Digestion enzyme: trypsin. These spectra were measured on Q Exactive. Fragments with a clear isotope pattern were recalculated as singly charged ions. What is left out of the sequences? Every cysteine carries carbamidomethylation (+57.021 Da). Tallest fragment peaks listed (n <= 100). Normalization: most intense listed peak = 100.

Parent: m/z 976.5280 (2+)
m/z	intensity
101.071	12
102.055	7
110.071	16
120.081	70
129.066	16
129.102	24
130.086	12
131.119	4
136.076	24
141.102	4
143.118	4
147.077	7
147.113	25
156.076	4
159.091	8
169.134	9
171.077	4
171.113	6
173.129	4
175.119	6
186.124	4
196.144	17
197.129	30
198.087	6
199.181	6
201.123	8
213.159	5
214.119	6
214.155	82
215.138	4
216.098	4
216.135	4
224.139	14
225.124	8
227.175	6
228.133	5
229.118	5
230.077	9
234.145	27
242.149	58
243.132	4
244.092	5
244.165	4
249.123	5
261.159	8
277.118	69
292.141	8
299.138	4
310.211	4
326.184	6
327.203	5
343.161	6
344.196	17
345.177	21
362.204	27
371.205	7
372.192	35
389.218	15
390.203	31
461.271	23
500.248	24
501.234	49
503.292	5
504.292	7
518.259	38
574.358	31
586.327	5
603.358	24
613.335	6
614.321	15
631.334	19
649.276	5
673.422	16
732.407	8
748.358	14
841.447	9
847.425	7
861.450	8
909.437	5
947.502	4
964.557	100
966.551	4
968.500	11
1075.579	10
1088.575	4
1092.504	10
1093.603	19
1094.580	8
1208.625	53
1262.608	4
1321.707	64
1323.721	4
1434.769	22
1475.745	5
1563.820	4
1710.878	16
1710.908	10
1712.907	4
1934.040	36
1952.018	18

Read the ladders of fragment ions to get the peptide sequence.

The precursor is at m/z 976.5280, its charge is 2+, and its neutral mass is 1951.041 Da.

y ions read from the C-terminal end; the starting point is water plus a proton (19.018):
y1 147.113: +128.095 = K
y2 234.145: +87.032 = S
y3 362.204: +128.059 = Q
y4 461.271: +99.067 = V
y5 574.358: +113.087 = L/I
y6 673.422: +99.064 = V
y? 964.557: +291.135 = a gap, perhaps Q + Y
y? 1093.603: +129.046 = E
y? 1208.625: +115.022 = D
y? 1321.707: +113.082 = L/I
y? 1563.820: +242.113 = a gap, perhaps E + L/I, or N + Q
y? 1710.908: +147.088 = F
The last y ion falls 241.14 short of MH+, which corresponds to a gap, perhaps L/I + Q

b series, reading in from the N-terminus, initial value a proton (1.007):
b2 242.149: +241.142 = a gap, perhaps L/I + Q
b3 389.218: +147.069 = F
b4 518.259: +129.041 = E

Across the two ladders, b 518.259 to the complement of y 1321.707: 113.09 = L/I

Putting the steps together: <gap 241.142>FELLDE<gap 291.135>VLVQSK. This is not a full sequence. Each L may be isoleucine.

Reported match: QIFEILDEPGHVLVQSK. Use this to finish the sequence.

241.142 Da is QI, whose residues add up to 241.143.
291.135 Da is PGH, whose residues add up to 291.133.
Whole peptide: calculated 1951.041 Da, measured 1951.041.

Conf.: firm
Matched peaks:
| m/z | ion |
|---|---|
| 101.071 | a1 |
| 102.055 | E immonium |
| 110.071 | H immonium |
| 120.081 | F immonium |
| 129.102 | y1-H2O |
| 130.086 | y1-NH3 |
| 147.113 | y1 |
| 198.087 | internal-QS-H2O |
| 199.181 | internal-IL-CO |
| 201.123 | internal-LD-CO |
| 213.159 | internal-VL |
| 214.155 | a2 |
| 215.138 | internal-EI-CO |
| 216.098 | internal-QS |
| 216.135 | y2-H2O |
| 224.139 | b2-H2O |
| 225.124 | b2-NH3 |
| 227.175 | internal-IL |
| 228.133 | internal-VQ |
| 229.118 | internal-LD |
| 234.145 | y2 |
| 242.149 | b2 |
| 243.132 | internal-EI |
| 249.123 | internal-FE-CO |
| 261.159 | internal-IF |
| 277.118 | internal-FE |
| 292.141 | internal-PGH |
| 344.196 | y3-H2O |
| 345.177 | y3-NH3 |
| 362.204 | y3 |
| 371.205 | b3-H2O |
| 372.192 | b3-NH3 |
| 389.218 | b3 |
| 390.203 | internal-IFE |
| 461.271 | y4 |
| 500.248 | b4-H2O |
| 501.234 | b4-NH3 |
| 504.292 | internal-PGHVL |
| 518.259 | b4 |
| 574.358 | y5 |
| 603.358 | internal-PGHVLV |
| 613.335 | b5-H2O |
| 614.321 | b5-NH3 |
| 673.422 | y6 |
| 841.447 | b7-H2O |
| 964.557 | y9 |
| 1075.579 | y10-H2O |
| 1093.603 | y10 |
| 1208.625 | y11 |
| 1262.608 | b11-NH3 |
| 1321.707 | y12 |
| 1563.820 | y14 |
| 1710.908 | y15 |